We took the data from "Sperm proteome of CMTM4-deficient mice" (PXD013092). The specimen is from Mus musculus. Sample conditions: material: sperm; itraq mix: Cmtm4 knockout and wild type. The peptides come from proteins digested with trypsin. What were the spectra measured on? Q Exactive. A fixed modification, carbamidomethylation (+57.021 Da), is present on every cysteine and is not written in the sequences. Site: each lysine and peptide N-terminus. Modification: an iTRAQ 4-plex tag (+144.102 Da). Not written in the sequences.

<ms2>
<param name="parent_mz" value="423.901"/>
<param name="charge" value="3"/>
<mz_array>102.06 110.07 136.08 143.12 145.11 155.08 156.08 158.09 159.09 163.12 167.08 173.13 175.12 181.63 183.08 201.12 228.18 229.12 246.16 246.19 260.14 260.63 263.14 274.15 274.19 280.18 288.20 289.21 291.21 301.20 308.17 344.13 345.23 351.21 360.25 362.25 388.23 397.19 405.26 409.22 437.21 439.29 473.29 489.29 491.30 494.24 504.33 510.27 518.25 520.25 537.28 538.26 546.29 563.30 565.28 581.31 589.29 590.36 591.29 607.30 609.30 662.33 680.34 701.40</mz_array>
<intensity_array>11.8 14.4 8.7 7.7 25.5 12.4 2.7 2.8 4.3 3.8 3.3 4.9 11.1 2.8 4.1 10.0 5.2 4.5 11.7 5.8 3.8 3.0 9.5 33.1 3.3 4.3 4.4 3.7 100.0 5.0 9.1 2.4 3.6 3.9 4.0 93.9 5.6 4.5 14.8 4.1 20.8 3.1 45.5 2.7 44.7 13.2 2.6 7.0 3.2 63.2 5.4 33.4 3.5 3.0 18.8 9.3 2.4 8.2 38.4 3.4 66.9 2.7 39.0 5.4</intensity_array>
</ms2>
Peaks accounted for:
ion	m/z
y1	291.21
y2	362.25
y2++	181.63
y3	491.30
y4	590.36
b1	274.15
b2	437.21
b3	538.26
b4	609.30
b5	680.34
y1-NH3	274.19
y2-NH3	345.23
y3-H2O	473.29
b3-H2O	520.25
b4-H2O	591.29
b5-H2O	662.33
a1	246.16
a2	409.22
a3	510.27
a4	581.31
internal VE-CO	201.12
internal VE	229.12
Imm-E	102.06
Imm-Y	136.08
intact tag	145.11
Leading candidate: EYTAAVEAK
How sure: high
Modified residues: only the fixed ones
Elemental formula: C51[13C]6H92N12[15N]2O18
Explained intensity: 75%
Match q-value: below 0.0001
Protein match: Prohibitin-2 (Phb2, O35129)
Organism: Mus musculus
Measured neutral mass: 1268.681 Da